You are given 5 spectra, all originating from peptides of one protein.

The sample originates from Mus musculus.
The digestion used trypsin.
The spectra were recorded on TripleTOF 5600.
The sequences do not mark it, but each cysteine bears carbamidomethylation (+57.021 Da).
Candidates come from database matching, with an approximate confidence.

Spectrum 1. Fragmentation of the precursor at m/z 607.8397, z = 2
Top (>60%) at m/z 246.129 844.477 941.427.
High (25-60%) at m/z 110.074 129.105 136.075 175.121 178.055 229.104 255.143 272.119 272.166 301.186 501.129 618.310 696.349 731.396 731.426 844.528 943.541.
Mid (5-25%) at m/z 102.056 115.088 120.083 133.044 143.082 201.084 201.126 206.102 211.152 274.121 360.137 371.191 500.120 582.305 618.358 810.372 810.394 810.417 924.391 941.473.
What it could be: {"AAEVLISQLDR": "99%"}
Explained peaks: {"175.121": "y1", "618.310": "y5", "731.396": "y6", "844.477": "y7", "943.541": "y8", "143.082": "b2", "272.119": "b3", "371.191": "b4", "115.088": "a2"}

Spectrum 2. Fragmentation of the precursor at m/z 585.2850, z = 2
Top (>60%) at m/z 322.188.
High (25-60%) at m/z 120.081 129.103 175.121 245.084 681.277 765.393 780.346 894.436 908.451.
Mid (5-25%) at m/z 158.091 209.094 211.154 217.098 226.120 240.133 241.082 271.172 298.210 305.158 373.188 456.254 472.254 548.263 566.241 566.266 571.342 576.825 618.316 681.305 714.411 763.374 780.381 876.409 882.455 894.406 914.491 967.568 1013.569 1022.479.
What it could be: {"FNKVDEDFR": "99%"}
Explained peaks: {"175.121": "y1", "322.188": "y2", "566.266": "y4", "681.277": "y5", "780.346": "y6", "908.451": "y7", "1022.479": "y8", "158.091": "y1-NH3", "305.158": "y2-NH3", "373.188": "b3-NH3", "472.254": "b4-NH3", "120.081": "imm F"}

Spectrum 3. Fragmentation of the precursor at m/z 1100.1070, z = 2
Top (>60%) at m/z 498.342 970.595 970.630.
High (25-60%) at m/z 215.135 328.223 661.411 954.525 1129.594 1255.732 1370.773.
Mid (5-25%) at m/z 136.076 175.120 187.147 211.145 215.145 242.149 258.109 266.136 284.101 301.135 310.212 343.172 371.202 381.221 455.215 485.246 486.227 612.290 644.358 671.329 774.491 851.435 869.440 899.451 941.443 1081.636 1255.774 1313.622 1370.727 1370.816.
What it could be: {"TLIIQEMDGVEPVLYPLLR": "99%"}
Explained peaks: {"175.120": "y1", "498.342": "y4", "661.411": "y5", "774.491": "y6", "970.595": "y8", "1255.732": "y11", "1370.773": "y12", "215.135": "b2", "328.223": "b3", "1081.636": "y9-H2O", "310.212": "b3-H2O", "187.147": "a2", "211.145": "int(PL)", "242.149": "int(IQ)", "258.109": "int(QE)", "136.076": "imm Y"}

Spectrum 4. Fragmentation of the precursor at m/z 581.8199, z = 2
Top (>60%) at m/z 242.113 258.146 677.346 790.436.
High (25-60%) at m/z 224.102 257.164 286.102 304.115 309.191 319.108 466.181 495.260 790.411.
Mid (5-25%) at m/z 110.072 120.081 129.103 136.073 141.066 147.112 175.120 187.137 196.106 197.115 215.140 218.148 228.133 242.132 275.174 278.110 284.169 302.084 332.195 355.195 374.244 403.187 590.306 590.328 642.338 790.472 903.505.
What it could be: {"GTTLLSSEVQK": "99%"}
Explained peaks: {"147.112": "y1", "275.174": "y2", "374.244": "y3", "590.306": "y5", "677.346": "y6", "790.436": "y7", "903.505": "y8", "129.103": "y1-H2O", "258.146": "y2-NH3", "141.066": "b2-H2O", "242.113": "b3-H2O", "355.195": "b4-H2O", "642.338": "b7-H2O", "286.102": "int(SSE-H2O)", "304.115": "int(SSE)"}

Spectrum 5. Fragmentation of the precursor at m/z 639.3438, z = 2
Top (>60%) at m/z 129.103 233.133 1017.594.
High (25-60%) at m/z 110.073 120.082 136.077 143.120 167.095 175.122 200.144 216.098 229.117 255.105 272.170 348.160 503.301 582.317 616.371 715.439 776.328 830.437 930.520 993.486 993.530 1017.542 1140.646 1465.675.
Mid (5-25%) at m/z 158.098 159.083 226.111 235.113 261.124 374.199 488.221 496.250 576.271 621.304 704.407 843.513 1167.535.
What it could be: {"M[Oxidation]ISSQVISQLR": "99%"}
Explained peaks: {"175.122": "y1", "503.301": "y4", "616.371": "y5", "715.439": "y6", "843.513": "y7", "930.520": "y8", "261.124": "b2", "348.160": "b3", "233.133": "a2"}

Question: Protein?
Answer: Cytoplasmic dynein 2 heavy chain 1 (Dync2h1, Q45VK7).